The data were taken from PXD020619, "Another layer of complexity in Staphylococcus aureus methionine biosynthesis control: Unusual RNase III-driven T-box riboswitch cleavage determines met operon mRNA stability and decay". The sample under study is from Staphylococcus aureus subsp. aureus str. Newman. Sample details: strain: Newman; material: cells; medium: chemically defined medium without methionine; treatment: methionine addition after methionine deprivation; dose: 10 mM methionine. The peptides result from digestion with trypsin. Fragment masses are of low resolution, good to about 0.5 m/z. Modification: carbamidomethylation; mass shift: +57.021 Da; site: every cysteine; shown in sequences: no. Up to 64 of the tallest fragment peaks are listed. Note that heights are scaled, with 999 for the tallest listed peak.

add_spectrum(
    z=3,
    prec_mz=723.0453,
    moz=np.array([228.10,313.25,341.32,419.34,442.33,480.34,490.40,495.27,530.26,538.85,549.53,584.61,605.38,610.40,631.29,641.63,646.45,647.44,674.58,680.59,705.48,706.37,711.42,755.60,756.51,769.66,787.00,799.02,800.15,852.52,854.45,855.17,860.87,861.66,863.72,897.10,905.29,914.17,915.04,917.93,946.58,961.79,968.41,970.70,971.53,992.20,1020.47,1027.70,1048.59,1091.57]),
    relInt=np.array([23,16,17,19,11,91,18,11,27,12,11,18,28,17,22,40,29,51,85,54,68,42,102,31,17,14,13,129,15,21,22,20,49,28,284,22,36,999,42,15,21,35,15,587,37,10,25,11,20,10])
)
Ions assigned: b3 = 228.10, y16(3+) = 647.44, y17-18(3+) = 674.58, y17(3+) = 680.59, y12(2+) = 755.60, y13(2+) = 799.02, y14-18(2+) = 854.45, y14(2+) = 863.72, y15(2+) = 914.17, y16(2+) = 970.70
Possible identities:
- AGVITESEVQEIIDHFIMK[Label:13C(6)15N(2)] - 0.99
PTMs: a heavy SILAC label on K19 | Elemental formula: C90[13C]6H155N21[15N]2O31S | Cleavages seen: 6 of 18 | Protein: Formate acetyltransferase (pflB, Q99WZ7) | Residues: 289-307 | Observed mass: 2166.114 Da | Order not shown by the fragments: A1-G2, E8-K19